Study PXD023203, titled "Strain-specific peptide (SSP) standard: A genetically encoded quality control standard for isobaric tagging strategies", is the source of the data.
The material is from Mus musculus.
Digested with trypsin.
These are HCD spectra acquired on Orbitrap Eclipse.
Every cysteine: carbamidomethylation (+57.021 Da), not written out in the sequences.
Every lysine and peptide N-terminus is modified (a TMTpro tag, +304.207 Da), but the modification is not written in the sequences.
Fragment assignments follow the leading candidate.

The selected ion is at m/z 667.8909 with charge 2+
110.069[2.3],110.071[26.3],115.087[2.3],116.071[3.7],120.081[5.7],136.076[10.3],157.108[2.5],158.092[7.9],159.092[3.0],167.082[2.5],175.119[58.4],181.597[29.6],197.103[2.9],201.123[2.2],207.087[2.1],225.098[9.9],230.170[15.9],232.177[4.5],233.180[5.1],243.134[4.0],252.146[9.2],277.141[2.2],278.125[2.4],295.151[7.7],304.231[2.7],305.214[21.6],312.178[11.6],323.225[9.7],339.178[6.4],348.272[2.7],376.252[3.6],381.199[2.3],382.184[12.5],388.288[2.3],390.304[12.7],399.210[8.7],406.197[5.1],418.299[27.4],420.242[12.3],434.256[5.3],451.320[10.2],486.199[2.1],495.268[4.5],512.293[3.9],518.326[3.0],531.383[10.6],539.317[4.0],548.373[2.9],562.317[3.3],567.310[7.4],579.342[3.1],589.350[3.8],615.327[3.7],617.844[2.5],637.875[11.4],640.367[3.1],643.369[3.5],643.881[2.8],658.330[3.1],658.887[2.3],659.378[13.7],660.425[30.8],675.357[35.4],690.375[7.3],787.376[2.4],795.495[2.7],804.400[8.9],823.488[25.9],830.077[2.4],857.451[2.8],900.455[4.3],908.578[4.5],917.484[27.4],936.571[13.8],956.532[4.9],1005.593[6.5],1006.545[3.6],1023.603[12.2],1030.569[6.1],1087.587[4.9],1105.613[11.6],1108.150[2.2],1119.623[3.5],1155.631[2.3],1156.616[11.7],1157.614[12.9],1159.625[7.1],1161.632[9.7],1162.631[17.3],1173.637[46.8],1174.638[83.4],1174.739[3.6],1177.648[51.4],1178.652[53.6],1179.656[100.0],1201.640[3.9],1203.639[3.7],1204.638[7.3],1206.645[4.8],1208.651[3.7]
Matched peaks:
175.119: y1
312.178: y2
399.210: y3
512.293: y4
675.357: y5
804.400: y6
917.484: y7
418.299: b1
531.383: b2
660.425: b3
823.488: b4
936.571: b5
1023.603: b6
157.108: y1-H2O
158.092: y1-NH3
295.151: y2-NH3
381.199: y3-H2O
382.184: y3-NH3
495.268: y4-NH3
658.330: y5-NH3
787.376: y6-NH3
900.455: y7-NH3
1005.593: b6-H2O
390.304: a1
795.495: a4
908.578: a5
658.887: parent-H2O++
659.378: parent-NH3++
406.197: internal LEY
110.071: imm. H
136.076: imm. Y
305.214: cleaved tag
Putative peptide: ILEYISHR
Reliability: 0.99
Formula: C55[13C]7H100N14[15N]2O16 | Calculated monoisotopic mass: 1333.7679 Da | Precursor mass error: -0.5 ppm | Explained intensity: 38% | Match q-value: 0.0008 | Protein match: Endoribonuclease LACTB2 (Lactb2, Q99KR3) | Observed mass: 1333.767 Da | Order taken from the database: none